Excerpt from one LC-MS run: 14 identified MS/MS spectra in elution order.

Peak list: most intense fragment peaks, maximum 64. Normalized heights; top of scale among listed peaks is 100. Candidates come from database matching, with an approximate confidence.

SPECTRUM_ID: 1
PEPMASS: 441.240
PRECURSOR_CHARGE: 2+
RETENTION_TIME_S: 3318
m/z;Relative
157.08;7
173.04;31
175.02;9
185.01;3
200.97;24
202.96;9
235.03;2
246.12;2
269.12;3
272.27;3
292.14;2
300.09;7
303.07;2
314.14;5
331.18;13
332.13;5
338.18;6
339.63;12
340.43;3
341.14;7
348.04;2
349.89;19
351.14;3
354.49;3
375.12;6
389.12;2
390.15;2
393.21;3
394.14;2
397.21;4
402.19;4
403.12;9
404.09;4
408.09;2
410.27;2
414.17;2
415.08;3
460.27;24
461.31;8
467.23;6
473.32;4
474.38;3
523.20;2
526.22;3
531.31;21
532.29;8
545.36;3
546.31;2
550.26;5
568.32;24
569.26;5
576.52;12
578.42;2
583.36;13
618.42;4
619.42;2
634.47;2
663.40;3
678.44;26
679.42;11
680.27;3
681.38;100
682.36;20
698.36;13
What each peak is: 175.02: y1 +R | 338.18: y2 +Y | 467.23: y3 +E | 568.32: y4 +T | 681.38: y5 +I | 314.14: b3 +TVI | 157.08: y1-H2O | 550.26: y4-H2O | 663.40: y5-H2O | 397.21: b4-H2O | 526.22: b5-H2O | 173.04: a2 | 569.26: y4 13C | 682.36: y5 13C
Peptide: TVITEYR
Assignment confidence: 0.99
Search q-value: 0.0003

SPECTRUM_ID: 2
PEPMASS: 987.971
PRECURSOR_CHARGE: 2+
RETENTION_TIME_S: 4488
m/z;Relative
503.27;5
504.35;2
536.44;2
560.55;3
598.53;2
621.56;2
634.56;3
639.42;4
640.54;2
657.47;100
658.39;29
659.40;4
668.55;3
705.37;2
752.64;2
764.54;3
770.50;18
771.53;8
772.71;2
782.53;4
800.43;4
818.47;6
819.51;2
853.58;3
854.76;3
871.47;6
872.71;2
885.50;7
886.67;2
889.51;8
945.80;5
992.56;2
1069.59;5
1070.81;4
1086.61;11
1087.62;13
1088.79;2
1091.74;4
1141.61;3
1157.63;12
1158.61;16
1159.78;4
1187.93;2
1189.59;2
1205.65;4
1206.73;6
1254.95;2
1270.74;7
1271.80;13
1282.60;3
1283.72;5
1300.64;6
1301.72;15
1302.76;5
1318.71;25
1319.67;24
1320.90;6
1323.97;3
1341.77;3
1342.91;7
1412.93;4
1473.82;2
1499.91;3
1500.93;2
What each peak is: 503.27: y5 | 657.47: y7 +PG | 770.50: y8 +L | 885.50: y9 +D | 1086.61: y11 +NS | 1157.63: y12 +A | 1270.74: y13 +L | 1341.77: y14 +A | 1412.93: y15 +A | 1499.91: y16 +S | 705.37: b8 | 818.47: b9 +L | 889.51: b10 +A | 1205.65: b13 +NSD | 1318.71: b14 +L | 639.42: y7-H2O | 1069.59: y11-NH3 | 800.43: b9-H2O | 871.47: b10-H2O | 1300.64: b14-H2O | 1301.72: b14-NH3 | 640.54: y7-H2O 13C | 658.39: y7 13C | 771.53: y8 13C | 819.51: b9 13C | 886.67: y9 13C | 1302.76: b14-NH3 13C | 1319.67: b14 13C | 1500.93: y16 13C
Peptide: DSTTASAALANSDLPGPGSSR
Assignment confidence: 0.99
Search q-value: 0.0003

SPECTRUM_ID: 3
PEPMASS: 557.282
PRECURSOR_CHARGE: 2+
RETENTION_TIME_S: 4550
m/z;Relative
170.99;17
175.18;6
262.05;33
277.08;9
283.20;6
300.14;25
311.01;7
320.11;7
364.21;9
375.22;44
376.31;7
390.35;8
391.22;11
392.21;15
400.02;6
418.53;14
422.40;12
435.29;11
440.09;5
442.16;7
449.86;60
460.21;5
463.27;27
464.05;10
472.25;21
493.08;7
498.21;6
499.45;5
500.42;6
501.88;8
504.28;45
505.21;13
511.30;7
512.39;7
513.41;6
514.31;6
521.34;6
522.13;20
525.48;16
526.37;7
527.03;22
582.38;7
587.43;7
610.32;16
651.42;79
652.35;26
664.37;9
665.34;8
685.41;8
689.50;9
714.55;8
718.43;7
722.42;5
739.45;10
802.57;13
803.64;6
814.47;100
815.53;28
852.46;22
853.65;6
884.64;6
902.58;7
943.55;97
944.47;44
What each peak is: 175.18: y1 +R | 262.05: y2 +S | 375.22: y3 +L | 504.28: y4 +E | 651.42: y5 +F | 814.47: y6 +Y | 943.55: y7 +E | 472.25: y7²⁺ | 300.14: b3 +AVE | 463.27: b4 +Y | 610.32: b5 +F | 739.45: b6 +E | 852.46: b7 +L | 283.20: b3-NH3 | 435.29: a4 | 582.38: a5 | 376.31: y3 13C | 505.21: y4 13C | 652.35: y5 13C | 815.53: y6 13C | 853.65: b7 13C | 944.47: y7 13C
Peptide: AVEYFELSR
Assignment confidence: 0.99
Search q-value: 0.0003

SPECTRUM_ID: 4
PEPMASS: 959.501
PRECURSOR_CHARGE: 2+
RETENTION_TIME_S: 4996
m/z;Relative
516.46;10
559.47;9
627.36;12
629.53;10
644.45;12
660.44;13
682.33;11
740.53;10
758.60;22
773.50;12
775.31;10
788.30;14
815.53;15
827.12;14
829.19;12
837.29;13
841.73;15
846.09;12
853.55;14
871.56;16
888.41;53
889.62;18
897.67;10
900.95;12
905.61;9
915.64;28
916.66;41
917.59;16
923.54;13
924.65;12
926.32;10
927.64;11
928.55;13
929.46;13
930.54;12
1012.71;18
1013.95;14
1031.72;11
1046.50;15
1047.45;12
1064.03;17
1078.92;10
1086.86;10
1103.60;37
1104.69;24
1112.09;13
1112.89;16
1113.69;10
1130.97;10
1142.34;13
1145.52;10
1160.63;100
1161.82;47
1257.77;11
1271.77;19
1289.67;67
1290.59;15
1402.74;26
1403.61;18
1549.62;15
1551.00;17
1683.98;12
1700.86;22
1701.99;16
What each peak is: 644.45: y6 | 773.50: y7 +E | 888.41: y8 +D | 1046.50: y10 +SA | 1103.60: y11 +G | 1160.63: y12 +G | 1289.67: y13 +E | 1402.74: y14 +L | 853.55: y17²⁺ +GVF | 516.46: b5 | 629.53: b6 +L | 758.60: b7 +E | 815.53: b8 +G | 1145.52: b12 | 1700.86: b17 | 627.36: y6-NH3 | 740.53: b7-H2O | 1683.98: b17-NH3 | 1047.45: y10 13C | 1104.69: y11 13C | 1161.82: y12 13C | 1290.59: y13 13C | 1403.61: y14 13C | 1701.99: b17 13C
Peptide: VIGVFLEGGSADENQAIAK
Assignment confidence: 0.99
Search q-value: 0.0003

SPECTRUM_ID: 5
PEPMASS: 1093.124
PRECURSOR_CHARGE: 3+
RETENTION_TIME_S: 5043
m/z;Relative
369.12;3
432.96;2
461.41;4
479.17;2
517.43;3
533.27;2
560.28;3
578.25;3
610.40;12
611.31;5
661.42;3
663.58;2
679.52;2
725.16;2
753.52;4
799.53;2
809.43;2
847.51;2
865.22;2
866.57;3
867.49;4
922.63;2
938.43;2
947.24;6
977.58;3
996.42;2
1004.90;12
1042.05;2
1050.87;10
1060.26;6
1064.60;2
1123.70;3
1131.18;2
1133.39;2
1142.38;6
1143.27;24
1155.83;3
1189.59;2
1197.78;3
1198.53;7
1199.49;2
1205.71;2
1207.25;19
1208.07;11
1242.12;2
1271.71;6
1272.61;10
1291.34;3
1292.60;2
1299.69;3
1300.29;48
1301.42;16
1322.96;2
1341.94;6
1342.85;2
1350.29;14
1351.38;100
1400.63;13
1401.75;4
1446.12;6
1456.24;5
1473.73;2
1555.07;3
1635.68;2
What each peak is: 369.12: y3 +PPR | 610.40: y6 +GLA | 867.49: y9 +AAD | 996.42: y10 +E | 753.52: y15²⁺ | 947.24: y18²⁺ +EEE | 1004.90: y19²⁺ +D | 1142.38: y21²⁺ +FE | 1207.25: y22²⁺ +E | 1271.71: y23²⁺ +E | 1300.29: y24²⁺ +G | 1350.29: y25²⁺ +T | 479.17: b4 | 578.25: b5 +V | 560.28: b5-H2O | 661.42: b6-H2O | 1446.12: b27-H2O²⁺ | 611.31: y6 13C
Peptide: ESDFVTGEEFEDEEEGEDHAEAADGLAPPR
Assignment confidence: 0.99
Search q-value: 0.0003

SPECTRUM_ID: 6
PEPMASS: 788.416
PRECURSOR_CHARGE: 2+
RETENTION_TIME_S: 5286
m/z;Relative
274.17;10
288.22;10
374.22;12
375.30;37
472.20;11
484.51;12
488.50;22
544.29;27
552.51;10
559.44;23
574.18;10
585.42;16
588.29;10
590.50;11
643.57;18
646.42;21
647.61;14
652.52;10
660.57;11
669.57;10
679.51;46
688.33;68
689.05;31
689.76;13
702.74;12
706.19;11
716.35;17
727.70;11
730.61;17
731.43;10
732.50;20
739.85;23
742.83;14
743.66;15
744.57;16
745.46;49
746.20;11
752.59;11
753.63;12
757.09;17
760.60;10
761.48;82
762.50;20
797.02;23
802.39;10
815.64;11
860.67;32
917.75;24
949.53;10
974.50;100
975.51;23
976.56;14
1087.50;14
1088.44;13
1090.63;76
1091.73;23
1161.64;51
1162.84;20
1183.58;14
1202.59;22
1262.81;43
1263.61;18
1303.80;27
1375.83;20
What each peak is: 288.22: y2 +LR | 375.30: y3 +S | 559.44: y5 +AL | 646.42: y6 +S | 761.48: y7 +D | 860.67: y8 +V | 1090.63: y10 +DD | 1161.64: y11 +A | 1262.81: y12 +T | 1375.83: y13 +L | 688.33: y13²⁺ | 716.35: b7 | 679.51: y13-H2O²⁺ | 1183.58: b12-H2O | 488.50: y4 or y9²⁺ | 762.50: y7 13C | 1091.73: y10 13C | 1263.61: y12 13C
Peptide: TVLTADDVDSALSLR
Assignment confidence: 0.99
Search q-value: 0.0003

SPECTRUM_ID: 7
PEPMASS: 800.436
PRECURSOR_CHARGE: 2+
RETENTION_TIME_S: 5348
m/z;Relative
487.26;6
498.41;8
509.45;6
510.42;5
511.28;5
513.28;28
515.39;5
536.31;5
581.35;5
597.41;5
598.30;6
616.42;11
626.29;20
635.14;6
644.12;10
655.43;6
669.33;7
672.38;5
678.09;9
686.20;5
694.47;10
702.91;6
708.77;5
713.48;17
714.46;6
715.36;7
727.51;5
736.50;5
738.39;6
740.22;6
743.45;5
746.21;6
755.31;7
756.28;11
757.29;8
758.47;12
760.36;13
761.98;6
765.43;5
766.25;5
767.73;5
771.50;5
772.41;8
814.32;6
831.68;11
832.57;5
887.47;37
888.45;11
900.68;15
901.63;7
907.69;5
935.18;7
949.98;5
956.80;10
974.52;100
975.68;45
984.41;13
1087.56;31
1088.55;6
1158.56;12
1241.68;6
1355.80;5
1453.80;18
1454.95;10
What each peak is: 487.26: y4 | 616.42: y5 +E | 715.36: y6 +V | 772.41: y7 +G | 887.47: y8 +D | 974.52: y9 +S | 1087.56: y10 +I | 1158.56: y11 +A | 644.12: y12²⁺ +Q | 513.28: b5 | 626.29: b6 +I | 713.48: b7 +S | 984.41: b10 +DGV | 1241.68: b12 +EQ | 1453.80: b14 +LV | 714.46: b7 13C | 888.45: y8 13C | 975.68: y9 13C | 1088.55: y10 13C | 1454.95: b14 13C
Peptide: DVVQAISDGVEQLVK
Assignment confidence: 0.99
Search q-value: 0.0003

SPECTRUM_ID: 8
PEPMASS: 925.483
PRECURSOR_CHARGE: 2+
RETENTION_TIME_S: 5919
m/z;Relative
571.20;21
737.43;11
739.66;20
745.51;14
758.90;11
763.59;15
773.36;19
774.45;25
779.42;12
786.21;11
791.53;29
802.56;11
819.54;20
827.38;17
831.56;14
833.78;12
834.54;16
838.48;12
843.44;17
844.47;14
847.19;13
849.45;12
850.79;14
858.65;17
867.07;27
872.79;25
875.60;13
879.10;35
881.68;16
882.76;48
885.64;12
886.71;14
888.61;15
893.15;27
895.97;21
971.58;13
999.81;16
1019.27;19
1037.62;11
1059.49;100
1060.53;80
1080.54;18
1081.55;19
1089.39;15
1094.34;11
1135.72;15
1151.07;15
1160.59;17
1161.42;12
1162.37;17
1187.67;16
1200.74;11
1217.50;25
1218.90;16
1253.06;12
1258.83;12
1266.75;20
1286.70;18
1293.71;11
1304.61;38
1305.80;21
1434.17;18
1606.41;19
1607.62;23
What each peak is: 1059.49: y9 | 1160.59: y10 +T | 1217.50: y11 +G | 1304.61: y12 +S | 791.53: b8 | 1293.71: b12 | 773.36: b8-H2O | 1060.53: y9 13C | 1161.42: y10 13C | 1305.80: y12 13C
Peptide: GVFLESGTPEEFSLLPK
Assignment confidence: 0.99
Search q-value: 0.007

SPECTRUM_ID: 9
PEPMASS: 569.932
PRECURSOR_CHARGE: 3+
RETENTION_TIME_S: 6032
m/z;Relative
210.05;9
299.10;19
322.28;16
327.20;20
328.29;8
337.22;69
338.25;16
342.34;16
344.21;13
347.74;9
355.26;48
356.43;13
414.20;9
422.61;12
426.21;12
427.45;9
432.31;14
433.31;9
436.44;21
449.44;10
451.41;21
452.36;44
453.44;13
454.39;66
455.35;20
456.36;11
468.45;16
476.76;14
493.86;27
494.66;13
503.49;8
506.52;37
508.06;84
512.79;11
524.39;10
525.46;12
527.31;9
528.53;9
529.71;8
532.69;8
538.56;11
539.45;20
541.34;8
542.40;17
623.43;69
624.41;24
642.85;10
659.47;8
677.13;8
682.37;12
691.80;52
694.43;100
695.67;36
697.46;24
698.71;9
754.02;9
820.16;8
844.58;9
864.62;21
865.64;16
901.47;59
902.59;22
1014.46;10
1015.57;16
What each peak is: 322.28: y2 +FR | 623.43: y4 +DW | 694.43: y5 +A | 347.74: y5²⁺ | 864.62: y7 +GL | 506.52: y8²⁺ +M[Oxidation] | 691.80: y12²⁺ | 327.20: b2 +YY | 426.21: b3 +V | 697.46: b6 +EAA | 844.58: b7 +M[Oxidation] | 901.47: b8 +G | 451.41: b8²⁺ | 1014.46: b9 +L | 508.06: b9²⁺ | 527.31: a4 | 624.41: y4 13C | 902.59: b8 13C
Peptide: YYVEAAM[Oxidation]GLADWFR
Assignment confidence: 0.99
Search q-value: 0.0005

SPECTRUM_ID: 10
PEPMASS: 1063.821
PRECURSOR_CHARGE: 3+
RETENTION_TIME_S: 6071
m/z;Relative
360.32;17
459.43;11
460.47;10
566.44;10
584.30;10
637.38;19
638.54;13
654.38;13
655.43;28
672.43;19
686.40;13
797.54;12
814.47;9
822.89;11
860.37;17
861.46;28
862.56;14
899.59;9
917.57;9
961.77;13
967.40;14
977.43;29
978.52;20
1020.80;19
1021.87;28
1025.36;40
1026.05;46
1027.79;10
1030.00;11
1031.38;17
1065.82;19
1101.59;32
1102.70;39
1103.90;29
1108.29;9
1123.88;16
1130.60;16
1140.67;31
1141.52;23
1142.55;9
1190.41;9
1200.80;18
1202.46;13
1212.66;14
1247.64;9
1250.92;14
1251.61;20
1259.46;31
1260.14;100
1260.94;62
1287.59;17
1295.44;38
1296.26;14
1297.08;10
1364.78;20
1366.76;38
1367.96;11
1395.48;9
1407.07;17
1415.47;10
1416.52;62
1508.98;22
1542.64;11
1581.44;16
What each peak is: 360.32: y3 +GQR | 459.43: y4 +V | 686.40: y6 +NL | 814.47: y7 +Q | 977.43: y8 +Y | 1140.67: y9 +Y | 1259.46: y22²⁺ | 1295.44: y23²⁺ +A | 672.43: b8 | 1031.38: b11 +PFD | 1130.60: b12 +V | 1025.36: b21²⁺ | 797.54: y7-NH3 | 584.30: b7-NH3 | 654.38: b8-H2O | 655.43: b8-NH3 | 978.52: y8 13C | 1141.52: y9 13C
Peptide: SGGDGNLAPFDVQTADGFDNAYYQNLVGQR
Assignment confidence: 0.90
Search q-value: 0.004

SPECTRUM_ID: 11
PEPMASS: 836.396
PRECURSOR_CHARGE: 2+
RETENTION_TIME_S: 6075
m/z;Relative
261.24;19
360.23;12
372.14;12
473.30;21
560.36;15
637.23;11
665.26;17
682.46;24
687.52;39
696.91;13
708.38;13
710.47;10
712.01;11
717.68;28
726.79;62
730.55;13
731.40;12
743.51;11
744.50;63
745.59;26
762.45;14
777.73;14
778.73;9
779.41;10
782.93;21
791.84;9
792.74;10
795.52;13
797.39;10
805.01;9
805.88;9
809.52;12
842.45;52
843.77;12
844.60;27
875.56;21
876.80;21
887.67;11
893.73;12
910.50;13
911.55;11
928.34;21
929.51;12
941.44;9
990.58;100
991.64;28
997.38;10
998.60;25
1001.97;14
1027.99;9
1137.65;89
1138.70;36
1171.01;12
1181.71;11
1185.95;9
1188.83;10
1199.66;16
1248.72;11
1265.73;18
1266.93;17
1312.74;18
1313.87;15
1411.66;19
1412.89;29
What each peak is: 261.24: y3 +GGK | 360.23: y4 +V | 473.30: y5 +L | 687.52: y7 +DV | 744.50: y8 +G | 875.56: y9 +M | 990.58: y10 +D | 1137.65: y11 +F | 1265.73: y12 +Q | 726.79: y13²⁺ +W | 682.46: b5 | 797.39: b6 +D | 928.34: b7 +M | 1199.66: b10 +GDV | 1312.74: b11 +L | 1411.66: b12 +V | 665.26: b5-NH3 | 779.41: b6-H2O | 910.50: b7-H2O | 745.59: y8 13C | 929.51: b7 13C | 991.64: y10 13C | 1138.70: y11 13C | 1313.87: b11 13C
Peptide: GYWQFDMGDVLVGGK
Assignment confidence: 0.99
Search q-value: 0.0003

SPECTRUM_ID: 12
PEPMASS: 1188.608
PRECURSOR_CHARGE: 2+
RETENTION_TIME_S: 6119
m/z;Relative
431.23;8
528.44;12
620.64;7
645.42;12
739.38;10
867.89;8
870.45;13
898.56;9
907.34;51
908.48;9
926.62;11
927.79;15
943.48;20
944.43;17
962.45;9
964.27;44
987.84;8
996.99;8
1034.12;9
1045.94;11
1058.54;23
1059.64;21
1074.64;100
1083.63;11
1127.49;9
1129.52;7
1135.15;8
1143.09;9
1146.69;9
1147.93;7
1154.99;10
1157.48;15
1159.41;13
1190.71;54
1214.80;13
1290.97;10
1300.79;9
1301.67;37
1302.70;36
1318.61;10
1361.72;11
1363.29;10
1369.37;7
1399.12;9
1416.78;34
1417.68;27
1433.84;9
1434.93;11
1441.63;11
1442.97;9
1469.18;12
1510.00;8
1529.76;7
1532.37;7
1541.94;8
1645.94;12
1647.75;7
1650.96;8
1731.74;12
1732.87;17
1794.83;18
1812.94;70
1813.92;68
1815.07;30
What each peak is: 645.42: y5 | 943.48: y8 +GQI | 1058.54: y9 +D | 1157.48: y10 +V | 1214.80: y11 +G | 1301.67: y12 +S | 1416.78: y13 +D | 1529.76: y14 +I | 1812.94: y17 +PAD | 907.34: y17²⁺ | 1318.61: b13 | 1433.84: b14 +D | 1731.74: b17 +GQI | 926.62: y8-NH3 | 1794.83: y17-H2O | 1302.70: y12 13C | 1417.68: y13 13C | 1813.92: y17 13C
Peptide: STVYLPADIDSGVDGQIWQLAK
Assignment confidence: 0.90
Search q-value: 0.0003

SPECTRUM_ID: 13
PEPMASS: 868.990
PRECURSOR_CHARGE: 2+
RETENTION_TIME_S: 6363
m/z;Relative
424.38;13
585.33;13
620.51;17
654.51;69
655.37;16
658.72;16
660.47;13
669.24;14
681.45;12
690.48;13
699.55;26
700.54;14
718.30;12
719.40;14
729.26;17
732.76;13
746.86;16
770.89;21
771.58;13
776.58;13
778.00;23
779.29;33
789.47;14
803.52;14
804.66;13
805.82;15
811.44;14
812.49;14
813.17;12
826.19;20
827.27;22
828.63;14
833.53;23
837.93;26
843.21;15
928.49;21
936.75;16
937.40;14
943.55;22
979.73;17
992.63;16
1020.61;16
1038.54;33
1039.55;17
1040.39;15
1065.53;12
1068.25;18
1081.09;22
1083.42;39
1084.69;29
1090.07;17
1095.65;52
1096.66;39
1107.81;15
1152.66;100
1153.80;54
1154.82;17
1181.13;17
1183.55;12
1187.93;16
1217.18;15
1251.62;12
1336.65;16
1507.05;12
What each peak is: 654.51: y6 | 1038.54: y9 +PTW | 1095.65: y10 +G | 1152.66: y11 +G | 1336.65: y13 +AL | 811.44: y16²⁺ +SVV | 585.33: b6 | 699.55: b8 +GG | 1083.42: b11 +PTW | 1020.61: y9-H2O | 681.45: b8-H2O | 1065.53: b11-H2O | 655.37: y6 13C | 700.54: b8 13C | 1039.55: y9 13C | 1096.66: y10 13C | 1153.80: y11 13C
Peptide: DSVVALGGPTWPVLLGR
Assignment confidence: 0.90
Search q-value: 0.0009

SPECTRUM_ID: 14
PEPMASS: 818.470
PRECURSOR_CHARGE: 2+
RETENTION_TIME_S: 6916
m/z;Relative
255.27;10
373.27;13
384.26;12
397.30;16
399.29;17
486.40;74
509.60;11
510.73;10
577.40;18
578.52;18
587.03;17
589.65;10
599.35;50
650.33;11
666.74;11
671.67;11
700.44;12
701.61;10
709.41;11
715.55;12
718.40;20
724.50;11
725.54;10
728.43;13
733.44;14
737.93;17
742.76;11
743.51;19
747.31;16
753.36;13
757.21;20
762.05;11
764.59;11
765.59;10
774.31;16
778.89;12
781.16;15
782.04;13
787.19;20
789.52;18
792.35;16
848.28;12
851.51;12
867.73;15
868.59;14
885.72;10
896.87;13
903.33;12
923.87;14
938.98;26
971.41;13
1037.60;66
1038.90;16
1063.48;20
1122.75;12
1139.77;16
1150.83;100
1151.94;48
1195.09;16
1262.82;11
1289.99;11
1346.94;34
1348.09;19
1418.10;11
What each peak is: 486.40: y5 | 599.35: y6 +L | 1139.77: y11 | 384.26: b5 | 867.73: b9 | 1037.60: b11 +GL | 1150.83: b12 +L | 1346.94: b14 +PV | 1418.10: b15 +A | 1122.75: y11-NH3 | 1151.94: b12 13C | 1348.09: b14 13C
Peptide: GVAGVIQELGLLPVAEA
Assignment confidence: 0.90
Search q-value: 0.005

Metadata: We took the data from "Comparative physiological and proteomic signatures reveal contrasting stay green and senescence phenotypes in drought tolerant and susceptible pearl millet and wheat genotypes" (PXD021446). Organisms in this study: Triticum aestivum and [Pennisetum] glaucum subsp. monodii. Comparative physiological and proteomic study of drought stress responses in drought-tolerant and susceptible genotypes of pearl millet (843-22B, ICTP8203) and wheat (White Fife, TRI 5630). Roots, leaves and seeds were collected from well-watered control and drought-stressed plants with four biological replicates per condition to define stay-green and senescence proteome signatures. Sample details: extract: total protein, SDS-PAGE pre-fractionated, in-gel tryptic digest. Digestion protease: trypsin. Tandem mass spectra were obtained on LTQ Orbitrap Elite by means of CID fragmentation. The fragment scans are low resolution (about ±0.5 m/z).